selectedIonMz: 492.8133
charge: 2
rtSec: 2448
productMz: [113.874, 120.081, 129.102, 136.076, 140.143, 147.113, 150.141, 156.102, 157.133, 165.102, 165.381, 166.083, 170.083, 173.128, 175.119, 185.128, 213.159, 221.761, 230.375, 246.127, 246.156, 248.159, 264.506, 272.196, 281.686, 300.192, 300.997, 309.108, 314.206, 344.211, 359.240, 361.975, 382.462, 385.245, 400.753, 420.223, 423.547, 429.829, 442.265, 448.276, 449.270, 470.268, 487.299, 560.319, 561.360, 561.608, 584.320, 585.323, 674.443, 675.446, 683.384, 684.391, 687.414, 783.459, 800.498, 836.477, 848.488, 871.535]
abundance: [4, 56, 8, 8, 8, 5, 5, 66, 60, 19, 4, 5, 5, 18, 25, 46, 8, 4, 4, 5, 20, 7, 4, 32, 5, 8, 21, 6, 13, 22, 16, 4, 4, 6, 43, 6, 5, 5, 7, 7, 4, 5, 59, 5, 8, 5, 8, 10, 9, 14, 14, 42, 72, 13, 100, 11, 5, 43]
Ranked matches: {"LALK[Lactyl]QLAR": "90%"}
Modified residues: lactylation on K4; Molecular formula: C44H81N13O12; Precursor mass error: -0.7 ppm; Intensity explained: 52%; Bonds covered: 7 of 7
Ion assignments: y(1) 175.119; y(2) 246.156; y(3) 359.240; y(4) 487.299; y(5) 687.414; y(5)++ 344.211; y(6) 800.498; y(6)++ 400.753; y(7) 871.535; b(2) 185.128; y(4)-NH3 470.268; a(2) 157.133; internal-LK[Lactyl] 314.206; internal-ALK[Lactyl] 385.245; internal-LK[Lactyl]Q 442.265

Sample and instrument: The sample derives from Frankliniella sp. BIOUG14947-G11. Survey of lysine lactylation across the proteome of the western flower thrips, a vector of plant viruses. Whole thrips proteins were digested and lactylated peptides were enriched with an anti-lactyllysine antibody; there are no experimental groups. Recorded for this sample: material: whole insect; extract: anti-lactyllysine immunoaffinity enrichment. The enzyme used for digestion was trypsin. Spectra were recorded on Q Exactive HF using HCD fragmentation.